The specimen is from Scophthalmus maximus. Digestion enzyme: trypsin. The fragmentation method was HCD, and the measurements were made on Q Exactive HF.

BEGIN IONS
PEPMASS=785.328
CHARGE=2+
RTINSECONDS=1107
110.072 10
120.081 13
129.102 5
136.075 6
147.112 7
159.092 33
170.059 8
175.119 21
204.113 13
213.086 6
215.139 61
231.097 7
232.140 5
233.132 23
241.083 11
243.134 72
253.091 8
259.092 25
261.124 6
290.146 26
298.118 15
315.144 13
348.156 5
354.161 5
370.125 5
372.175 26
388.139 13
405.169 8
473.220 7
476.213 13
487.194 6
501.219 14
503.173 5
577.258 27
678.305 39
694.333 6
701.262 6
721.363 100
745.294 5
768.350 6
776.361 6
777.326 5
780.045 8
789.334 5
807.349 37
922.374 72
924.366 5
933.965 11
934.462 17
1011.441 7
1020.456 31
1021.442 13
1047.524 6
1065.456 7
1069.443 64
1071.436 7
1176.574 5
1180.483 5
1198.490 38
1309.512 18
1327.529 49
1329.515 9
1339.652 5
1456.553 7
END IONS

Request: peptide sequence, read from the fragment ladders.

Converting the precursor at m/z 785.328 (2+) to neutral mass gives 1568.641 Da.

The y-ion series, read from the C-terminus, with a start of 19.018 (water plus a proton):
y1 175.119: +156.101 = R
y2 290.146: +115.027 = D
y3 405.169: +115.023 = D
y4 476.213: +71.044 = A
y5 577.258: +101.045 = T
y6 678.305: +101.047 = T
y7 807.349: +129.044 = E
y8 922.374: +115.025 = D
y9 1069.443: +147.069 = F
y10 1198.490: +129.047 = E
y11 1327.529: +129.039 = E
End of the y ladder to MH+: 242.12 = maybe E + L/I, or K + N, or N + Q; order not shown

b ladder as read from the N-terminus, with a proton (1.007) as the base:
b2 243.134: +242.127 = maybe E + L/I, or K + N; order not shown
b3 372.175: +129.041 = E
b4 501.219: +129.044 = E

These steps get as far as [242.127 Da]EEFDETTADDR, leaving the gaps open.

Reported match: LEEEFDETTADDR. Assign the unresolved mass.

LE weighs 242.127, for the gap of 242.127.
The peptide's calculated mass is 1568.648 Da.

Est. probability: 0.99
Peak labels:
- 243.134: b2
- 922.374: y8
- 1069.443: y9
- 215.139: a2
- 1327.529: y11
- 678.305: y6
- 1198.490: y10
- 807.349: y7
- 577.258: y5
- 290.146: y2
- 372.175: b3
- 259.092: internal EE
- 175.119: y1
- 1309.512: y11-H2O
- 501.219: b4
- 120.081: imm F
- 476.213: y4
- 241.083: internal EE-H2O
- 405.169: y3
- 231.097: internal ET
- 213.086: internal ET-H2O
- 1180.483: y10-H2O
- 789.334: y7-H2O